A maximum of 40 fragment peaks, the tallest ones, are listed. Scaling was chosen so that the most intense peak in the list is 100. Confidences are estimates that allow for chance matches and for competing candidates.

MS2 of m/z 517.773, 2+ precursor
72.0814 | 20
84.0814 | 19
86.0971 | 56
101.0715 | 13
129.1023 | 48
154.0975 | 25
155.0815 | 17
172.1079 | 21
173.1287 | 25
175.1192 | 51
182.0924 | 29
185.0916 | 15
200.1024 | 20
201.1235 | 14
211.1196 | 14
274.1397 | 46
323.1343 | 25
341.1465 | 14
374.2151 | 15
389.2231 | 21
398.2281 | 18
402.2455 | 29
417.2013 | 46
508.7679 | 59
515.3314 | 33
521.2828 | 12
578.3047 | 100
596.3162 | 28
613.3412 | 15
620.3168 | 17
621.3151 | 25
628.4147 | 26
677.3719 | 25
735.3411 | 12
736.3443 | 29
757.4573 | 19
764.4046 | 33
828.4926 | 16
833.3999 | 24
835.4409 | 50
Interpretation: QAASVGFAQR [99%]
Mods: none
Molecular formula: C44H71N15O14
Calculated monoisotopic mass: 1033.5305 Da
Explained intensity: 41%
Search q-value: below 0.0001
Organism: Frankia alni
Precursor neutral mass: 1033.531 Da
Order taken from the database: Q1-A2, A8-Q9
Fragment matches: 72.0814 imm V, 101.0715 a1, 172.1079 a2, 175.1192 y1, 182.0924 b2-H2O, 200.1024 b2, 341.1465 b4-NH3, 374.2151 y3, 508.7679 parent-H2O++, 521.2828 y4, 578.3047 y5, 677.3719 y6, 764.4046 y7, 835.4409 y8
Likely interfering peptide: ARPAAEKAEIIAGVR/3 at m/z 517.97, with 402.2455 y4, 515.3314 y5, 596.3162 b6, 628.4147 y6, 757.4573 y7, 828.4926 y8

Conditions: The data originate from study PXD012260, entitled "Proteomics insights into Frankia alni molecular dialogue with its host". The sample originates from Frankia alni ACN14a. Recorded for this sample: strain: ACN14a. Enzyme: trypsin. The instrument in this experiment was Q Exactive.